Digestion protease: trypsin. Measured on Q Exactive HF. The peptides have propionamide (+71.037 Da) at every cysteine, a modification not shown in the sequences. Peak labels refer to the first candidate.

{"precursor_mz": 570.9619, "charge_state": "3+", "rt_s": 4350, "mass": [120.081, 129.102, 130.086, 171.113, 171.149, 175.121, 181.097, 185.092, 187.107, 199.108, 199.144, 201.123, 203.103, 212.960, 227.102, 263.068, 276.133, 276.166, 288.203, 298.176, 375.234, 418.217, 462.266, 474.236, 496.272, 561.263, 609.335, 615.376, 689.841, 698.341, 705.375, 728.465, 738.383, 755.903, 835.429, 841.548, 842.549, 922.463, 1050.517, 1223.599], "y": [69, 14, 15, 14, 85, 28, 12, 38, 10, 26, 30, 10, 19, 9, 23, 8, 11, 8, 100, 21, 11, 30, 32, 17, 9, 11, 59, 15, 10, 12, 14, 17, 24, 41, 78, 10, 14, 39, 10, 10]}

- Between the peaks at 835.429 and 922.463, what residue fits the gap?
  The peaks are 87.034 apart, matching serine (S) with residue mass 87.032.

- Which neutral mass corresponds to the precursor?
  The calculation (m/z − 1.00728) × 3 returns 1709.864 Da.

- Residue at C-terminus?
  Arginine (R)

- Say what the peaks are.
    175.121 y1
  276.166 y2
  375.234 y3
  462.266 y4
  609.335 y5
  738.383 y6
  835.429 y7
  418.217 y7++
  922.463 y8
  1050.517 y9
  698.341 y12++
  203.103 b2
  689.841 y12-NH3++
  185.092 b2-H2O
  298.176 b3-H2O
  496.272 b5-H2O
  171.113 PT-CO internal
  181.097 PT-H2O internal
  187.107 SV internal
  199.108 PT internal
  201.123 VT internal
  227.102 PE internal
  276.133 FQ internal
  474.236 PTFQ internal
  561.263 PTFQS internal
  120.081 F immonium

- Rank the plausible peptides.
  * TTLPTFQSPEFSVTR [99%]

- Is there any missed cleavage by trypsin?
  No missed sites.